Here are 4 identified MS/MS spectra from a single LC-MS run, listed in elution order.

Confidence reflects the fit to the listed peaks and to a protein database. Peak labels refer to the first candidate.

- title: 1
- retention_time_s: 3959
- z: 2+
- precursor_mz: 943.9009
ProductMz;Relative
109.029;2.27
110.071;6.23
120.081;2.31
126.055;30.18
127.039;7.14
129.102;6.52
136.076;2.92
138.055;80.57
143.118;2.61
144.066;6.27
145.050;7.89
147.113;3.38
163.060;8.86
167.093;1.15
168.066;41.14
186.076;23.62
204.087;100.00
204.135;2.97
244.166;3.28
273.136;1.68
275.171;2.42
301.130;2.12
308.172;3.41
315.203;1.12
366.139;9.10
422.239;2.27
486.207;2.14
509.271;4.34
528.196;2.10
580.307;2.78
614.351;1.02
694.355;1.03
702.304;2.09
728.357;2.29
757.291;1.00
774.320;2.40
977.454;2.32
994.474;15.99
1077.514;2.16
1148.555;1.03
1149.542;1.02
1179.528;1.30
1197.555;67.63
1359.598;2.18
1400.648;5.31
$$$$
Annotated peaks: [(147.113, "y1 +K"), (204.135, "y2 +G"), (275.171, "y3 +A"), (422.239, "y4 +F"), (509.271, "y5 +S"), (580.307, "y6 +A"), (694.355, "y7 +N"), (301.130, "b2 +NW"), (486.207, "b4 +NA"), (129.102, "y1-H2O"), (702.304, "b6-H2O"), (774.320, "b7-NH3"), (273.136, "a2"), (138.055, "HexNAc fragment oxonium"), (144.066, "HexNAc fragment oxonium"), (168.066, "HexNAc-2H2O oxonium"), (186.076, "HexNAc-H2O oxonium"), (204.087, "HexNAc oxonium"), (366.139, "HexHexNAc oxonium"), (528.196, "Hex2HexNAc oxonium"), (994.474, "Y0"), (1197.555, "Y1"), (1400.648, "Y2"), (120.081, "imm. F")]
Possible identities:
1. NWN[+892.3172]ASFAGK [strong, 90%]
Precursor error: +1.7 ppm; Intensity explained: 81%; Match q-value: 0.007

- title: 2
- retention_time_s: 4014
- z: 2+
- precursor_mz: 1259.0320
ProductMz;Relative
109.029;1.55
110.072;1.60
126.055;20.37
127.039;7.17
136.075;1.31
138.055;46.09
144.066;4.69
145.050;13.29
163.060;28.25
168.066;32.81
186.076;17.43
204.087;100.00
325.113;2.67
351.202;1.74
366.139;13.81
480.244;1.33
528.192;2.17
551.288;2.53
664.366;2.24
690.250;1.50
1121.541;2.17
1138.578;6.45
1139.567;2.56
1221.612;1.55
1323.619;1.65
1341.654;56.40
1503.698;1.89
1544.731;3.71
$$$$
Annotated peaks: [(351.202, "y3 +FGK"), (480.244, "y4 +E"), (551.288, "y5 +A"), (664.366, "y6 +L"), (138.055, "HexNAc fragment oxonium"), (144.066, "HexNAc fragment oxonium"), (168.066, "HexNAc-2H2O oxonium"), (186.076, "HexNAc-H2O oxonium"), (204.087, "HexNAc oxonium"), (366.139, "HexHexNAc oxonium"), (528.192, "Hex2HexNAc oxonium"), (1138.578, "Y0"), (1341.654, "Y1"), (1544.731, "Y2")]
Possible identities:
1. SN[+1378.4757]TTALAEFGK [strong, 90%]
Precursor error: +2.8 ppm; Intensity explained: 77%; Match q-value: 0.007

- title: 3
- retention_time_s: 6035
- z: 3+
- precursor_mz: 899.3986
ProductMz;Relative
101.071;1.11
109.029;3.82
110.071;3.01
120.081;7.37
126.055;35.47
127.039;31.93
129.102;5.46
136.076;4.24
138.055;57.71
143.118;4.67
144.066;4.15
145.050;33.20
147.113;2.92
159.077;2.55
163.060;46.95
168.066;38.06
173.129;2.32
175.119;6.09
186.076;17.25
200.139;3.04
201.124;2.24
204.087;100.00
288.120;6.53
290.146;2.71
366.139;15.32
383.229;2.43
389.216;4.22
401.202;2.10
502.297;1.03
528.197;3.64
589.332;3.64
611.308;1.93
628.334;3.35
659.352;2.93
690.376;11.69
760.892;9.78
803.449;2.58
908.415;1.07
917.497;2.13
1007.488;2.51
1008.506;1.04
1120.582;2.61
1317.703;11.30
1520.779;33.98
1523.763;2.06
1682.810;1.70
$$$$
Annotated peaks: [(175.119, "y1 +R"), (290.146, "y2 +D"), (389.216, "y3 +V"), (502.297, "y4 +I"), (589.332, "y5 +S"), (690.376, "y6 +T"), (803.449, "y7 +I"), (917.497, "y8 +N"), (159.077, "b2 +TG"), (288.120, "b3 +E"), (401.202, "b4 +I"), (628.334, "b6 +NI"), (611.308, "b6-NH3"), (138.055, "HexNAc fragment oxonium"), (144.066, "HexNAc fragment oxonium"), (168.066, "HexNAc-2H2O oxonium"), (186.076, "HexNAc-H2O oxonium"), (204.087, "HexNAc oxonium"), (366.139, "HexHexNAc oxonium"), (528.197, "Hex2HexNAc oxonium"), (659.352, "Y0^2+"), (760.892, "Y1^2+"), (1317.703, "Y0"), (1520.779, "Y1"), (173.129, "int(SI-CO)"), (201.124, "int(SI)")]
Possible identities:
1. TGEIN[+1378.4757]ITSIVDR [strong, 90%]
Precursor error: +1.7 ppm; Intensity explained: 64%; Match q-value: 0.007

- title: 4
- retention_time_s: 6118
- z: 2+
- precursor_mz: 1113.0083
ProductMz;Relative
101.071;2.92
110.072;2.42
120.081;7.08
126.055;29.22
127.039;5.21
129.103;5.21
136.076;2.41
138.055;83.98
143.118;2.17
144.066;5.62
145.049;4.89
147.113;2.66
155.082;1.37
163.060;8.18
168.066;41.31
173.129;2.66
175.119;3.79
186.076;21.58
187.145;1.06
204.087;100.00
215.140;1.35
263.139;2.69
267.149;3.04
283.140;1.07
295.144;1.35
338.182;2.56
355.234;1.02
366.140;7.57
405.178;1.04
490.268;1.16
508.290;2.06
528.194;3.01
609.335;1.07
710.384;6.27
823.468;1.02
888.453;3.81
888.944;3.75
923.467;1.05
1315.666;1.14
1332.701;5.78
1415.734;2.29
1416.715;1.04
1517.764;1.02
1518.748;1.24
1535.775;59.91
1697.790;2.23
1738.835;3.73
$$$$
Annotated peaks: [(175.119, "y1 +R"), (338.182, "y2 +Y"), (508.290, "y4 +GI"), (609.335, "y5 +T"), (710.384, "y6 +T"), (823.468, "y7 +L"), (295.144, "b2 +FF"), (267.149, "a2"), (138.055, "HexNAc fragment oxonium"), (144.066, "HexNAc fragment oxonium"), (168.066, "HexNAc-2H2O oxonium"), (186.076, "HexNAc-H2O oxonium"), (204.087, "HexNAc oxonium"), (366.140, "HexHexNAc oxonium"), (528.194, "Hex2HexNAc oxonium"), (1332.701, "Y0"), (1535.775, "Y1"), (187.145, "int(LT-CO)"), (215.140, "int(LT)"), (120.081, "imm. F"), (136.076, "imm. Y")]
Possible identities:
1. FFTN[+892.3172]LTTGIYR [strong, 90%]
Precursor error: -1.1 ppm; Intensity explained: 79%; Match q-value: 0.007

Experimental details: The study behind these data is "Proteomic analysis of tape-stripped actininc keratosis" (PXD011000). The sample material stems from Homo sapiens. enzyme=trypsin. Setup: Q Exactive, HCD.